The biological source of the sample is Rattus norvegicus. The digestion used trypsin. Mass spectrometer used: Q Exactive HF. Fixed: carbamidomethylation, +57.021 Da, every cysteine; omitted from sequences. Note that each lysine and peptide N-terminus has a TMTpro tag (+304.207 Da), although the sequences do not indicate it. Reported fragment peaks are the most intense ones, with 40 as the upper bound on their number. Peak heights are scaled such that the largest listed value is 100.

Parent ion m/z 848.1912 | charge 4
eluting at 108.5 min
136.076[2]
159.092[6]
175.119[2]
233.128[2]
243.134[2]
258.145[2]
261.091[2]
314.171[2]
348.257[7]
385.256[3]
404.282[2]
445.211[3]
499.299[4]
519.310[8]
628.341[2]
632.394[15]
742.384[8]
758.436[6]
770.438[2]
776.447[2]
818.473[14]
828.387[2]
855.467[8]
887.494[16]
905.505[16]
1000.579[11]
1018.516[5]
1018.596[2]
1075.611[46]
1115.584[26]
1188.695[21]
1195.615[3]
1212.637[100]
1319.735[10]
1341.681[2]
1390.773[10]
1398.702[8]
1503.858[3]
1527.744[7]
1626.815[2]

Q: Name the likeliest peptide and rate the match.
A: VDIWSLGIMAIEMVEGEPPYLNENPLR [confident]

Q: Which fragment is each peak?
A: Y immonium = 136.076, W immonium = 159.092, y1 = 175.119, int IE = 243.134, int SLG = 258.145, int EM = 261.091, int AIE = 314.171, y3 = 385.256, b1 = 404.282, int MAIE = 445.211, y4 = 499.299, b2 = 519.310, y5 = 628.341, b3 = 632.394, y6 = 742.384, b4 = 818.473, y7 = 855.467, b5-H2O = 887.494, b5 = 905.505, b6-H2O = 1000.579, b6 = 1018.596, b7 = 1075.611, y9 = 1115.584, b8 = 1188.695, y10-NH3 = 1195.615, y10 = 1212.637, b9 = 1319.735, y11 = 1341.681, b10 = 1390.773, y12 = 1398.702, b11 = 1503.858, y13 = 1527.744, y14 = 1626.815

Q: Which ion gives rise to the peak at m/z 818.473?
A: What appears at m/z 818.473 is b4, namely the first 4 residues (VDIW), charge 1+.

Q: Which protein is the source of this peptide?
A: Serine/threonine-protein kinase PAK 2 (Pak2, Q64303), residues 424 to 450 (shared; other genes: 1).

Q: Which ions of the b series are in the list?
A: b1, b2, b3, b4, b5, b6, b7, b8, b9, b10 and b11.